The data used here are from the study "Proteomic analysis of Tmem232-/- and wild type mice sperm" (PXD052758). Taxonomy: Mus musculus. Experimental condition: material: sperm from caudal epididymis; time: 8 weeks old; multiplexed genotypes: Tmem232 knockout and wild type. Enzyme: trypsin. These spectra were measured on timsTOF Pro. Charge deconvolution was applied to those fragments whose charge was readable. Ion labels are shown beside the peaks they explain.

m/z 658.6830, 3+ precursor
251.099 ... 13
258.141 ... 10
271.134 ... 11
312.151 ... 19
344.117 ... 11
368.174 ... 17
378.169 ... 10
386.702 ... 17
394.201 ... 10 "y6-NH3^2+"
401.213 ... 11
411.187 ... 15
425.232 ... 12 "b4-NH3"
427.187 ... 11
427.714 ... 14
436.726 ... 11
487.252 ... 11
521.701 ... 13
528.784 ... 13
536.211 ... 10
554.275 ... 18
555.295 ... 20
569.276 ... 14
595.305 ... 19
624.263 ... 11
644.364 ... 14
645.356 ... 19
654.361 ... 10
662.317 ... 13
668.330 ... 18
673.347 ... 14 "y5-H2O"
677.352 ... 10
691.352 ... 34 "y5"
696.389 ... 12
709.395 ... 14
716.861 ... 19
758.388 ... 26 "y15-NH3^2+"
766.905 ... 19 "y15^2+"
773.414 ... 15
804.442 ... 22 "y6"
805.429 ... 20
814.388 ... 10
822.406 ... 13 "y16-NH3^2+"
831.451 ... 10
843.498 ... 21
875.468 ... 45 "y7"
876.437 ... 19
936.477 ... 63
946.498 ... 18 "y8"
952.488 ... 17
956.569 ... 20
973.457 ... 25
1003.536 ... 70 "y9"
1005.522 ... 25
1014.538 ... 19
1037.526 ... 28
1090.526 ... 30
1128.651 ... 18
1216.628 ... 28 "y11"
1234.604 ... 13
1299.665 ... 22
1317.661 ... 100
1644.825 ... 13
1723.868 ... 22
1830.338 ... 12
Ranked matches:
- LSLQTGASNVGAAIEQMRK - 0.90
Mods: none
Chemical formula: C82H144N26O28S
Calculated monoisotopic mass: 1973.0364 Da
Intensity explained: 25%
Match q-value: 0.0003
Protein match: Collagen alpha-5(VI) chain (Col6a5, A6H584)
Taxon: Mus musculus
Measured neutral mass: 1973.027 Da
Order taken from the database: L1-Q4, T5-S8, N9-V10, E15-K19